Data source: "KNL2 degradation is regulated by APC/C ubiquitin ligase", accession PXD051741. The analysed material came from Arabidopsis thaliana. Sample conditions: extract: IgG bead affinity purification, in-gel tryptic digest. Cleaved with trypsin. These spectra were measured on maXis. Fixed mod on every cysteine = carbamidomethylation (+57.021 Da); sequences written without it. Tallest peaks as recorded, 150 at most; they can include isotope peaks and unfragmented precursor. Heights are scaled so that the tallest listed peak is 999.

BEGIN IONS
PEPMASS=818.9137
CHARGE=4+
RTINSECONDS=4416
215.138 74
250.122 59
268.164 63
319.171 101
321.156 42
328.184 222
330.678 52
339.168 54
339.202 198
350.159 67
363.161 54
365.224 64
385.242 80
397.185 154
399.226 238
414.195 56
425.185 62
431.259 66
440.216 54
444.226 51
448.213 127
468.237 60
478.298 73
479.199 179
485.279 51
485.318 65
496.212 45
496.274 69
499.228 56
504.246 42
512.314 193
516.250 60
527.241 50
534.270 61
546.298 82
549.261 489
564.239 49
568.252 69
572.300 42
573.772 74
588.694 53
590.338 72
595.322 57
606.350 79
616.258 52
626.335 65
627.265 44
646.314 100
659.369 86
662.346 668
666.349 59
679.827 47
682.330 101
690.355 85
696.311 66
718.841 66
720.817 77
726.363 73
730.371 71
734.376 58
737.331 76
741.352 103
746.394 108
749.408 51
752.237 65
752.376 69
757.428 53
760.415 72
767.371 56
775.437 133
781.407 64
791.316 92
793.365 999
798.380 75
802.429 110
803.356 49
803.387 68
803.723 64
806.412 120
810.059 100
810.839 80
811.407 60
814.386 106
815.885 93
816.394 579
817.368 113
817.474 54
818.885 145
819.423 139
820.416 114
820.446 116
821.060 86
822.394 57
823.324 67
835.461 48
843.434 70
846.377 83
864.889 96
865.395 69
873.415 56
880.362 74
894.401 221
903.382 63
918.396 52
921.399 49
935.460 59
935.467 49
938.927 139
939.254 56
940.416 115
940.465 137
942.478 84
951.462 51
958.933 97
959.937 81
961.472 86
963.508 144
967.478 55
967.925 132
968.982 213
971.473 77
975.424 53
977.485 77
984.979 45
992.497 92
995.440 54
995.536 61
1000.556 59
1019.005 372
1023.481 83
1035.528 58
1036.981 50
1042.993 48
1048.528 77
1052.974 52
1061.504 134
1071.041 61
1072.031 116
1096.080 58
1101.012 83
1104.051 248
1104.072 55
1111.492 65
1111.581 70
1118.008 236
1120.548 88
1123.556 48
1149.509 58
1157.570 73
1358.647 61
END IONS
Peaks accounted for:
y3 +GSR 319.171
y4 +E 448.213
y5 +T 549.261
y6 +I 662.346
y7 +L 775.437
y8 +C 935.460
y8(2+) 468.237
y9 +G 992.497
y11 +GA 1120.548
b3 +[+26.0157]-AGL 268.164
b4 +P 365.224
b5 +L 478.298
b6 +Q 606.350
b9 +DLE 963.508
b14(2+) 811.407
b18(2+) 995.536
y7-H2O 757.428
y14-NH3(2+) 718.841
y19-H2O(2+) 1023.481
b14-H2O(2+) 802.429
internal-PLQ 339.202
internal-GCLI 444.226
internal-EFVQ 504.246
Sequences that fit: {"[+26.0157]-AGLPLQDLEFVQFHPTGIYGAGCLITEGSR": "probable, 85%"}
Bonds covered: 15 of 29
Species: Arabidopsis thaliana
Precursor neutral mass: 3271.626 Da
Order not shown by the fragments: A1-L3, D7-E9, F10-H14, P15-I18, G20-A21, G28-R30